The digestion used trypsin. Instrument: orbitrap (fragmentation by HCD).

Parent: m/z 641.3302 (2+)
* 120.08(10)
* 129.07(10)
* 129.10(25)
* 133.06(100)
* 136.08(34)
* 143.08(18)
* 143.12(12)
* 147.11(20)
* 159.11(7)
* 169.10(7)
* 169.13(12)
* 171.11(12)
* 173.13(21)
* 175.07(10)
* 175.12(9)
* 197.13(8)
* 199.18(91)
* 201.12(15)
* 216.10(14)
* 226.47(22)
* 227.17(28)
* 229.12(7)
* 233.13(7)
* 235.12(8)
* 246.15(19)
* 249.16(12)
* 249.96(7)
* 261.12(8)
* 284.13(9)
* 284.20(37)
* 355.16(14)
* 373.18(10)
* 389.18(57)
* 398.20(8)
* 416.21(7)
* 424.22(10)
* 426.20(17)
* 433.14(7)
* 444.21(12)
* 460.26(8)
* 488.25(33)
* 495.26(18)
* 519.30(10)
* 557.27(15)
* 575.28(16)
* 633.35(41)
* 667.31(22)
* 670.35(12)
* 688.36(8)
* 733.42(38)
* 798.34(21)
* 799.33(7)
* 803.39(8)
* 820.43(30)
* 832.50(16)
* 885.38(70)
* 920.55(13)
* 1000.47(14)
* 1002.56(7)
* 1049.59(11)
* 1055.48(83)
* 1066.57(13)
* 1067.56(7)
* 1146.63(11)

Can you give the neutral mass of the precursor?
Using (m/z − 1.00728) × 2, the mass is 1280.646 Da.

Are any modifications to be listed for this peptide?
No modification to report.

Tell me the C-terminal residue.
K = lysine.

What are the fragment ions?
147.11 = y1 +K | 424.22 = y4 +GGY | 495.26 = y5 +A | 667.31 = y7 +GD | 798.34 = y8 +M | 885.38 = y9 +S | 1055.48 = y11 +GI | 227.17 = b2 +LI | 284.20 = b3 +G | 129.10 = y1-H2O | 199.18 = a2 | 389.18 = int. GISM | 136.08 = Imm-Y

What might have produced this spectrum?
{"LIGISMGDAGGYK": "very strong"}

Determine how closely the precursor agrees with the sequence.
Referenced to the computed m/z of 641.3290, the error is +1.9 ppm.

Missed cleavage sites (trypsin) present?
None were missed.

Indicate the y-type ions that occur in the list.
y1, y4, y5, y7, y8, y9 and y11.

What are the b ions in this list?
b2 and b3.